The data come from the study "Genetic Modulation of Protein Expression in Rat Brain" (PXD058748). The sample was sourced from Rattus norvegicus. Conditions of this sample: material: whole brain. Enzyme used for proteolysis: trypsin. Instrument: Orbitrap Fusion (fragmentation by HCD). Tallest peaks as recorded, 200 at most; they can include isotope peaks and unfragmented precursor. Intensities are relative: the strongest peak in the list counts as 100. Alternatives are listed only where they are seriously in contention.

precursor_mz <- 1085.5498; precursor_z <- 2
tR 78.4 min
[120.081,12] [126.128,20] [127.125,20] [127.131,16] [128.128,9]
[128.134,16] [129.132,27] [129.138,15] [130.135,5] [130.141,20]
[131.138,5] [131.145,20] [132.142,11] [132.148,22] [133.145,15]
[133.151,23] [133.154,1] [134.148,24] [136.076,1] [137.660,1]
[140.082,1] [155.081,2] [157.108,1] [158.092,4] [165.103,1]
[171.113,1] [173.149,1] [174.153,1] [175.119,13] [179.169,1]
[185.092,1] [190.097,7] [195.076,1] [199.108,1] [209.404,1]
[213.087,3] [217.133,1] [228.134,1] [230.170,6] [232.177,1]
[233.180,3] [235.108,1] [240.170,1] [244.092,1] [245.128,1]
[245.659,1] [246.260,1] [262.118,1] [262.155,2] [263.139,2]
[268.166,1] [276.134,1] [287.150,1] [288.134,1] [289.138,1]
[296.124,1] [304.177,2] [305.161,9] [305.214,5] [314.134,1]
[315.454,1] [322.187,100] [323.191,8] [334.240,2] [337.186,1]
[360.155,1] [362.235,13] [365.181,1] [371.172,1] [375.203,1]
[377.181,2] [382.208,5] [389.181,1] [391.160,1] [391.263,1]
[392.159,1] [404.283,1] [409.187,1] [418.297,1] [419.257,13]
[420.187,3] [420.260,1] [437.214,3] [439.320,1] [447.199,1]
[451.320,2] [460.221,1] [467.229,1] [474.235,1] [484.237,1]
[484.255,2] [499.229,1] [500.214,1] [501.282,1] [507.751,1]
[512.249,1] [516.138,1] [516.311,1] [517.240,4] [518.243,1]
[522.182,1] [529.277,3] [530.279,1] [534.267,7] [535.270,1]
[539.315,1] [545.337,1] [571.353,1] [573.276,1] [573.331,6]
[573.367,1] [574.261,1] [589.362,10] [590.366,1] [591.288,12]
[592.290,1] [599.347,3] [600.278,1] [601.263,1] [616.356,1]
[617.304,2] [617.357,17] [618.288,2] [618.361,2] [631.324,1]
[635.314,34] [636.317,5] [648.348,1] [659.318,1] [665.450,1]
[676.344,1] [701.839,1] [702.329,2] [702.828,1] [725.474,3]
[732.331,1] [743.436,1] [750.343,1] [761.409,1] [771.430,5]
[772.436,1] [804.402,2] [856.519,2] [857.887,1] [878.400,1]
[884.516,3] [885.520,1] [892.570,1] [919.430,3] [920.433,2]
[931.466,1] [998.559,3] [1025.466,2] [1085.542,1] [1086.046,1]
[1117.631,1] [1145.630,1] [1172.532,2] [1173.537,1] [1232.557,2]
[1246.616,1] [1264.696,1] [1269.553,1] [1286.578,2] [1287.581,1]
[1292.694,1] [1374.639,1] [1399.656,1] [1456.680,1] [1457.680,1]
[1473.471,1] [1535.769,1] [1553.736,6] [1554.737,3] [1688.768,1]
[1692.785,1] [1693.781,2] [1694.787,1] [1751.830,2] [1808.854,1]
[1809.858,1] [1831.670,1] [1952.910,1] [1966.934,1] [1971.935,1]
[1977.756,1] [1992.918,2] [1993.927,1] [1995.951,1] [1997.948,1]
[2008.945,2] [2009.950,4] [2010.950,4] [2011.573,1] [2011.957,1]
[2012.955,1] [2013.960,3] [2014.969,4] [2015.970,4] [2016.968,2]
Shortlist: {"[TMTpro]-GGPTPGLNFFQDTPDFR": "very strong"}
Modified residues: a TMTpro tag on the N-terminus
Precursor mass error: +1.6 ppm
Share of listed intensity explained: 82%
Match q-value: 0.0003
From protein: Diacylglycerol kinase gamma (Dgkg, P49620)
What each peak is: [(120.081, "Imm-F"), (126.128, "tag reporter"), (127.125, "tag reporter"), (127.131, "tag reporter"), (128.128, "tag reporter"), (128.134, "tag reporter"), (129.132, "tag reporter"), (129.138, "tag reporter"), (130.135, "tag reporter"), (130.141, "tag reporter"), (131.138, "tag reporter"), (131.145, "tag reporter"), (132.142, "tag reporter"), (132.148, "tag reporter"), (133.145, "tag reporter"), (133.151, "tag reporter"), (133.154, "tag reporter"), (134.148, "tag reporter"), (155.081, "internal GP"), (157.108, "y1-H2O"), (158.092, "y1-NH3"), (171.113, "internal GL"), (175.119, "y1"), (185.092, "internal PD-CO"), (199.108, "internal PT"), (213.087, "internal PD"), (228.134, "internal LN"), (244.092, "internal QD"), (262.118, "internal NF"), (268.166, "internal PGL"), (276.134, "internal FQ"), (296.124, "internal DTP-H2O"), (304.177, "y2-H2O"), (305.161, "y2-NH3"), (305.214, "whole tag"), (314.134, "internal DTP"), (322.187, "y2"), (323.191, "y2 13C"), (334.240, "a1"), (360.155, "internal PDF"), (362.235, "b1"), (375.203, "internal LNF"), (382.208, "internal PGLN"), (391.160, "internal FQD"), (391.263, "a2"), (409.187, "internal NFF"), (419.257, "b2"), (420.187, "y3-NH3"), (420.260, "b2 13C"), (437.214, "y3"), (516.311, "b3"), (517.240, "y4-NH3"), (518.243, "y4-NH3 13C"), (529.277, "internal PGLNF"), (530.279, "internal PGLNF 13C"), (534.267, "y4"), (535.270, "y4 13C"), (589.362, "a4"), (590.366, "a4 13C"), (599.347, "b4-H2O"), (617.304, "y5-H2O"), (617.357, "b4"), (618.288, "y5-NH3"), (618.361, "b4 13C"), (635.314, "y5"), (636.317, "y5 13C"), (676.344, "internal PGLNFF"), (732.331, "y6-H2O"), (743.436, "a6"), (750.343, "y6"), (771.430, "b6"), (772.436, "b6 13C"), (856.519, "a7"), (878.400, "y7"), (884.516, "b7"), (885.520, "b7 13C"), (998.559, "b8"), (1025.466, "y8"), (1085.542, "prec++"), (1086.046, "prec++ 13C"), (1117.631, "a9"), (1145.630, "b9"), (1172.532, "y9"), (1173.537, "y9 13C"), (1264.696, "a10"), (1269.553, "y10-NH3"), (1286.578, "y10"), (1287.581, "y10 13C"), (1292.694, "b10"), (1399.656, "y11"), (1456.680, "y12"), (1457.680, "y12 13C"), (1535.769, "b12"), (1553.736, "y13"), (1554.737, "y13 13C"), (1751.830, "y15"), (1808.854, "y16"), (1809.858, "y16 13C")]